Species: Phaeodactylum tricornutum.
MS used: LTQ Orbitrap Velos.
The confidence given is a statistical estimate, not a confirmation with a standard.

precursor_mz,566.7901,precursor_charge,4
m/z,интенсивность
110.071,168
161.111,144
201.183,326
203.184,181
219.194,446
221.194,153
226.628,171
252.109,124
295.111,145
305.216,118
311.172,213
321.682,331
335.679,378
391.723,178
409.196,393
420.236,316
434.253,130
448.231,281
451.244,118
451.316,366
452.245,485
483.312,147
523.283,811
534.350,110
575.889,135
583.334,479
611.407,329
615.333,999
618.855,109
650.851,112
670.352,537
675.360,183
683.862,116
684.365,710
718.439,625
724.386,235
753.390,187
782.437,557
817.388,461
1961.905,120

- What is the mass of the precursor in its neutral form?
  2263.131 Da, which is the difference m/z − 1.00728 multiplied by 4.

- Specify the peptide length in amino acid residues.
  14 residues.

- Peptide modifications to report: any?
  Yes. Reportable: an iTRAQ 8-plex tag on the N-terminus, oxidation on M1, oxidation on M4, oxidation on M13 and an iTRAQ 8-plex tag on K14.

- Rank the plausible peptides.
  1. [iTRAQ8plex]-M[Oxidation]AFM[Oxidation]FAPVNHPSM[Oxidation]K[iTRAQ8plex] (90%)
2. [iTRAQ8plex]-M[Oxidation]AFM[Oxidation]FAPVNHP[Oxidation]SMK[iTRAQ8plex] (5%)
Same sequence; the site is what is uncertain.

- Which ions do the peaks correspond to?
  451.316 y1 | 782.437 y4 | 391.723 y4^2+ | 615.333 y8^2+ | 650.851 y9^2+ | 724.386 y10^2+ | 452.245 b1 | 523.283 b2 | 670.352 b3 | 817.388 b4 | 534.350 y2-64 | 718.439 y4-64 | 451.244 y5-18^2+ | 583.334 y8-64^2+ | 618.855 y9-64^2+ | 753.390 b4-64 | 252.109 internal NH | 295.111 internal FM[Oxidation] | 311.172 internal PVN | 448.231 internal PVNH | 110.071 H immonium | 305.216 intact tag

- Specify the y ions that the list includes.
  y1, y4, y8, y9 and y10.

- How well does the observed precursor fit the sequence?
  The theoretical value, m/z 566.7926, yields a relative error of -4.4 ppm.

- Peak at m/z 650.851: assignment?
  m/z 650.851: y9^2+, the last 9 residues (APVNHPSMK), charge 2+.

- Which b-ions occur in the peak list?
  b1, b2, b3 and b4.